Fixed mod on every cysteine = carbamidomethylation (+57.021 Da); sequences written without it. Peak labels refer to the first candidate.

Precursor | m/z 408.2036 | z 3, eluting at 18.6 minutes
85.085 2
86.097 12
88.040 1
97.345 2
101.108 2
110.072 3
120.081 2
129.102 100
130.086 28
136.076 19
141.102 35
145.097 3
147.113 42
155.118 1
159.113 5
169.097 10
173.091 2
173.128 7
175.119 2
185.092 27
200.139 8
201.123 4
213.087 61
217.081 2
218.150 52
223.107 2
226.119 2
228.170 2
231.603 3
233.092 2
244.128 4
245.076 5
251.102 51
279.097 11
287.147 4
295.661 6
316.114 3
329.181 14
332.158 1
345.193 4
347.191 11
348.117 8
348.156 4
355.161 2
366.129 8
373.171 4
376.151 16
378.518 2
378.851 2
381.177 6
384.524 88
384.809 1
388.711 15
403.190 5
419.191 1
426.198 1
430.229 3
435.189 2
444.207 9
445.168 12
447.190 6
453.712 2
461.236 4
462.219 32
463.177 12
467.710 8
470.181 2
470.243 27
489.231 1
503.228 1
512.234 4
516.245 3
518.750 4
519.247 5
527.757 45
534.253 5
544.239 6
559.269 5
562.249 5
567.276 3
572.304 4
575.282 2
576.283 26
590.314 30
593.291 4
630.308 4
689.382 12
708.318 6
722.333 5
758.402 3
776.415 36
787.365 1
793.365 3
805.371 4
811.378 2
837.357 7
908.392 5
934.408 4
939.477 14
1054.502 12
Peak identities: 129.102 = y1-H2O, 384.524 = y10^3+, 213.087 = int(PD), 218.150 = y2, 251.102 = int(YS), 527.757 = y9^2+, 147.113 = y1, 776.415 = y7, 141.102 = a2, 462.219 = y4, 590.314 = y5, 130.086 = y1-NH3, 185.092 = int(PD-CO), 470.243 = y8^2+, 576.283 = y10^2+, 136.076 = immonium Y, 376.151 = int(PDY), 388.711 = y7^2+, 939.477 = y8, 329.181 = y3-H2O, 1054.502 = y9, 689.382 = y6, 279.097 = int(DY), 347.191 = y3, 169.097 = b2, 444.207 = y4-H2O, 366.129 = int(DYS), 348.117 = int(DYS-H2O), 200.139 = y2-H2O, 295.661 = y5^2+, 447.190 = b4, 519.247 = y9-NH3^2+, 245.076 = int(DE), 562.249 = int(PDYSV), 287.147 = y5-NH3^2+, 572.304 = y5-H2O, 373.171 = int(KDE), 461.236 = y8-H2O^2+, 201.123 = y2-NH3, 244.128 = int(KD), 518.750 = y9-H2O^2+, 345.193 = y6^2+, 567.276 = y10-H2O^2+, 430.229 = int(SVKD), 758.402 = y7-H2O, 316.114 = int(DEA), 228.170 = int(VK), 223.107 = int(YS-CO), 101.108 = immonium K, 355.161 = int(KDE-H2O), 217.081 = int(DE-CO), 233.092 = int(YS-H2O), 88.040 = immonium D, 419.191 = a4, 503.228 = b9^2+
Proposed peptide: APDYSVKDEAK
Assignment confidence: near certain, 99%
Elemental formula: C53H83N13O20; Explained intensity: 84%; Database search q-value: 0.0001; Observed mass: 1221.589 Da; Residues whose order the peaks leave open: none

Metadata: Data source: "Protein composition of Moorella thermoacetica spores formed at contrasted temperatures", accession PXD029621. The sample analysed here came from Moorella thermoacetica ATCC 39073. Proteolysis: trypsin. Fragmentation: HCD; instrument: Exactive Plus.